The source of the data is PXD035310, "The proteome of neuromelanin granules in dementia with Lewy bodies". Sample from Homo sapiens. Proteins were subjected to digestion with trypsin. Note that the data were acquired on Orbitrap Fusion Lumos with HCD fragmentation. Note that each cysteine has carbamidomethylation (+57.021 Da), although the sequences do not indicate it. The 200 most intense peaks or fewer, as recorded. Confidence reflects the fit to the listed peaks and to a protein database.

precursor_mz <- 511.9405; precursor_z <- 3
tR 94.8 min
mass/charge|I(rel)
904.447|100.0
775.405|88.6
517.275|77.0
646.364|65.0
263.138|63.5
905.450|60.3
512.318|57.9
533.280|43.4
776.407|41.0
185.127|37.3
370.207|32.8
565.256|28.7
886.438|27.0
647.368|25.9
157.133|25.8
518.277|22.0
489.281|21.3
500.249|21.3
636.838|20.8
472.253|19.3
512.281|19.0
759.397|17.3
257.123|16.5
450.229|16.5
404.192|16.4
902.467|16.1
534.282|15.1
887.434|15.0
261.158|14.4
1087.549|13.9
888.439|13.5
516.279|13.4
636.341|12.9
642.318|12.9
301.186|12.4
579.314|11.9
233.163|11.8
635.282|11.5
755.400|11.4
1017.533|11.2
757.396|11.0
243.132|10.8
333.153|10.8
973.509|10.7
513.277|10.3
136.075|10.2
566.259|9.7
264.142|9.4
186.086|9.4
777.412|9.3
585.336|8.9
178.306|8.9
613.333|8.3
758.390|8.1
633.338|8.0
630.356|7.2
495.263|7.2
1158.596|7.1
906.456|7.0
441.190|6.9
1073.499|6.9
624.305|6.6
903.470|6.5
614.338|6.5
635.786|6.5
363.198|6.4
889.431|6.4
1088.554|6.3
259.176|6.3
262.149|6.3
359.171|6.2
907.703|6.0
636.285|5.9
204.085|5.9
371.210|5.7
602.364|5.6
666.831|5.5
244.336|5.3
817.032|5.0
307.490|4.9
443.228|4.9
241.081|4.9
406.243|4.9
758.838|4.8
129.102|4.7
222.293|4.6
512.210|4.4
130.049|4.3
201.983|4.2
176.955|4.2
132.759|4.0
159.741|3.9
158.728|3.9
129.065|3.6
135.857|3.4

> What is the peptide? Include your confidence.
LAGQFLEELRNPF
Confidence in the match: confident, 99%

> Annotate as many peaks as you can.
263.138 = y2+ +PF, 533.280 = y4+ +RN, 646.364 = y5+ +L, 775.405 = y6+ +E, 904.447 = y7+ +E, 1017.533 = y8+ +L, 185.127 = b2+ +LA, 370.207 = b4+ +GQ, 517.275 = b5+ +F, 630.356 = b6+ +L, 759.397 = b7+ +E, 579.314 = b10++ +ELR, 636.341 = b11++ +N, 359.171 = y3-H2O+, 757.396 = y6-H2O+, 886.438 = y7-H2O+, 666.831 = y11-NH3++, 500.249 = b5-NH3+, 613.333 = b6-NH3+, 157.133 = a2+, 489.281 = a5+, 602.364 = a6+, 129.065 = internal-AG, 186.086 = internal-GQ, 233.163 = internal-FL-CO, 243.132 = internal-LE, 257.123 = internal-AGQ, 261.158 = internal-FL, 333.153 = internal-GQF, 404.192 = internal-AGQF, 513.277 = internal-ELRN, 264.142 = y2+ isotope, 371.210 = b4+ isotope, 518.277 = b5+ isotope, 534.282 = y4+ isotope, 614.338 = b6-NH3+ isotope, 647.368 = y5+ isotope, 776.407 = y6+ isotope, 777.412 = y6+ 2nd isotope, 887.434 = y7-H2O+ isotope, 888.439 = y7-H2O+ 2nd isotope, 905.450 = y7+ isotope, 906.456 = y7+ 2nd isotope

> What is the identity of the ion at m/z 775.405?
mz=775.405; ion=y6+; description=the last 6 residues (ELRNPF), charge 1+

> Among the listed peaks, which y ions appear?
y2, y4, y5, y6, y7 and y8.

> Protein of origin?
Myelin-oligodendrocyte glycoprotein (MOG, Q16653), residues 235 to 247.

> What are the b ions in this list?
b2, b4, b5, b6, b7, b10 and b11.